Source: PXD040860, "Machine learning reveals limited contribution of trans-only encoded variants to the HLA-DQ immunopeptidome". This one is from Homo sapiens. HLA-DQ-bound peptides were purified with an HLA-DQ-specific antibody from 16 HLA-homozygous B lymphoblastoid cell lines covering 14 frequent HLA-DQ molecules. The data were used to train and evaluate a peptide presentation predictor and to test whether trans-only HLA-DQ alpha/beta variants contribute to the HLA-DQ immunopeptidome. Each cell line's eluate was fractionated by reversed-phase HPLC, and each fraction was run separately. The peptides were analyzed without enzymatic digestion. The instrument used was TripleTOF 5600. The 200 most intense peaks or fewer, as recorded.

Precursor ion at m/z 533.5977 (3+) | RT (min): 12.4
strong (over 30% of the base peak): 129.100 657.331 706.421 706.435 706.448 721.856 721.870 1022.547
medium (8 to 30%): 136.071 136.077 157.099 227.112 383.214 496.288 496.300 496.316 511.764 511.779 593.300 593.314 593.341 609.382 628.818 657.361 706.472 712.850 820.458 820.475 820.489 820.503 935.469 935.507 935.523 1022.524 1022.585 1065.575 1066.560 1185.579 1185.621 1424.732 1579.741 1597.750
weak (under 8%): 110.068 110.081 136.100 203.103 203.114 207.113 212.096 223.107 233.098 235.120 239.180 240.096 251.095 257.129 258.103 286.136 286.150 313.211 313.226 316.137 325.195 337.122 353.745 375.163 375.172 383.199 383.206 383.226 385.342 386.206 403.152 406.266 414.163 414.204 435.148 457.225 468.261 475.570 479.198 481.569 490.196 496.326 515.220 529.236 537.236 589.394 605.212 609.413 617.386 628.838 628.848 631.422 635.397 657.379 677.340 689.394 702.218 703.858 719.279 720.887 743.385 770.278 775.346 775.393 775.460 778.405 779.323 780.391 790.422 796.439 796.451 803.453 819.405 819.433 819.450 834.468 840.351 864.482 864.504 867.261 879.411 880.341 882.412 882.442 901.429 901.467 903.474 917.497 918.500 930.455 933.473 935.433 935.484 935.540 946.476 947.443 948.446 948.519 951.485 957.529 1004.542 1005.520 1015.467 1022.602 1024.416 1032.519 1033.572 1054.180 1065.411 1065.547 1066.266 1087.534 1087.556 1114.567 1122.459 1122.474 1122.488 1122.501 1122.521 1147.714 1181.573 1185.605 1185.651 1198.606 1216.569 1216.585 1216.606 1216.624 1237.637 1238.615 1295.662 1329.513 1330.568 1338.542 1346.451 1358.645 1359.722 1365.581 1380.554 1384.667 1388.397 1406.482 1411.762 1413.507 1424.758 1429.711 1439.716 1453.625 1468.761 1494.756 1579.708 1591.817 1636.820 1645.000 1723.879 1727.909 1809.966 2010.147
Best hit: GVEGAYSDNPIIRHA 99%
Modifications: none; Formula: C69H107N21O23; Error: -8.5 ppm; Organism: Homo sapiens; Measured neutral mass: 1597.771 Da; Residues the ladder does not order: G1-V2, H14-A15
Peak assignments: 129.100 is a2, 136.077 is Imm-Y, 157.099 is b2, 227.112 is y2, 286.136 is b3, 383.214 is y3, 386.206 is a5, 414.163 is int SDNP, 414.204 is b5, 468.261 is y8++, 481.569 is y13+++, 496.300 is y4, 511.779 is y9++, 593.300 is y10++, 609.382 is y5, 617.386 is int PIIRH, 628.818 is y11++, 657.331 is y12++, 706.435 is y6, 712.850 is y13-H2O++, 721.856 is y13++, 779.323 is b8, 803.453 is y7-NH3, 820.475 is y7, 917.497 is y8-H2O, 918.500 is y8-H2O M+1, 935.507 is y8, 1004.542 is y9-H2O, 1005.520 is y9-NH3, 1022.547 is y9, 1185.605 is y10, 1216.569 is b12, 1238.615 is y11-H2O, 1295.662 is y12-H2O